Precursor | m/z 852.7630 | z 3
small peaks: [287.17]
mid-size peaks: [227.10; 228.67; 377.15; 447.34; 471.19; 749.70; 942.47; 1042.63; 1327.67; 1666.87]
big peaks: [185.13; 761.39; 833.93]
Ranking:
- AIFDNITDPELAGKYFPLDGMTK (60%)
Observed mass: 2555.267 Da
Labelled peaks: b2 at 185.13 | internal PE at 227.10 | internal FDN at 377.15 | y7 at 761.39 | y15^2 at 833.93 | y12 at 1327.67

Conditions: Species: Caenorhabditis elegans. Experimental condition: material: whole animals, neuronal proteins labelled by TurboID; genotype: pan-neuronal pkc-1(A160E) gain of function; pan-neuronal TurboID; time: young adult; extract: streptavidin-enriched proteins, total peptides. Protease used: trypsin. Run on Q Exactive HF, fragmented with HCD.